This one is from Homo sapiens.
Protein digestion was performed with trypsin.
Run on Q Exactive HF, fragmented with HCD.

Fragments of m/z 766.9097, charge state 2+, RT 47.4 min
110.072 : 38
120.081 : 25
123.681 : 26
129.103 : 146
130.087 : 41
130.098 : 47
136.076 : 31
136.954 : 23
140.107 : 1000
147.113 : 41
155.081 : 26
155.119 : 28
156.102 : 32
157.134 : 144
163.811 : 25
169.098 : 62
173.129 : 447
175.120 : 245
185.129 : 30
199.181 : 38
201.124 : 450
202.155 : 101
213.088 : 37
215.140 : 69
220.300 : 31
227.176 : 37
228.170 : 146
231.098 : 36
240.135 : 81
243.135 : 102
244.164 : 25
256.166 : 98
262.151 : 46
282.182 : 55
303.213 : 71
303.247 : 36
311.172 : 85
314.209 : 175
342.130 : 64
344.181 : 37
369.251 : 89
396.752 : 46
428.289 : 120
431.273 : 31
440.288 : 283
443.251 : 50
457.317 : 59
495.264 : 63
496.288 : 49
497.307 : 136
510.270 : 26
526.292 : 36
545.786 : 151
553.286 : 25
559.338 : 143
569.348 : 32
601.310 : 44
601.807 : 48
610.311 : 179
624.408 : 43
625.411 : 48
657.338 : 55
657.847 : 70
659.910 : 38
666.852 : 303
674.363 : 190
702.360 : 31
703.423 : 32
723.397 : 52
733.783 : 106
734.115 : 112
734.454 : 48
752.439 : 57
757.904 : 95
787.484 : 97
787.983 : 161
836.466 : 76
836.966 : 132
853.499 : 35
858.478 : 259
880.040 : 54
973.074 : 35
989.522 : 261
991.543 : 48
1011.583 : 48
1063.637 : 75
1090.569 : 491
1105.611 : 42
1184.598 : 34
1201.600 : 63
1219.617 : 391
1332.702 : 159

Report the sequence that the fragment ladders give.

The precursor sits at m/z 766.9097 with charge 2+, so the neutral mass is 1531.805 Da.

y ions, from the C-terminus, starting at water plus a proton (19.018):
y1 175.120: +156.102 = R
y2 303.213: +128.093 = K
y3 431.273: +128.060 = Q
y4 559.338: +128.065 = Q
y5 674.363: +115.025 = D
y 858.478: +184.115 = tentatively A + L/I, order unknown
y 989.522: +131.044 = M
y 1090.569: +101.047 = T
y 1219.617: +129.048 = E
y 1332.702: +113.085 = L/I
Gap between the last y ion and the whole peptide (MH+): 200.11 = tentatively L/I + S, or T + V, order unknown

We read the b series from the N-terminus, starting from a proton (1.007):
b2 201.124: +200.117 = tentatively L/I + S, or T + V, order unknown
b3 314.209: +113.085 = L/I
b4 443.251: +129.042 = E

These steps get as far as <200.117>LETM<184.115>DQQKR, leaving the gaps open. I and L are not distinguished.

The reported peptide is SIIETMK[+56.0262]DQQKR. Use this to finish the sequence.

SI accounts for the 200.117 gap (calc. 200.116).
K[+56.0262] accounts for the 184.115 gap (calc. 184.121).
Calculated mass 1531.803 Da; observed 1531.805 Da.

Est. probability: 0.90
Peak identities: a2 = 173.129, y1 = 175.120, II-CO internal = 199.181, b2 = 201.124, ET-H2O internal = 213.088, IE-CO internal = 215.140, II internal = 227.176, ET internal = 231.098, IE internal = 243.135, y2 = 303.213, b3 = 314.209, IET internal = 344.181, y3 = 431.273, b4 = 443.251, y7 2+ = 495.264, b5-H2O = 526.292, y8 2+ = 545.786, y4 = 559.338, y9-H2O 2+ = 601.310, y9-NH3 2+ = 601.807, y9 2+ = 610.311, b6-H2O = 657.338, y10-H2O 2+ = 657.847, y10 2+ = 666.852, y5 = 674.363, y11 2+ = 723.397, prec-H2O 2+ = 757.904, y6 = 858.478, y7 = 989.522, y8 = 1090.569, y9-H2O = 1201.600, y9 = 1219.617, y10 = 1332.702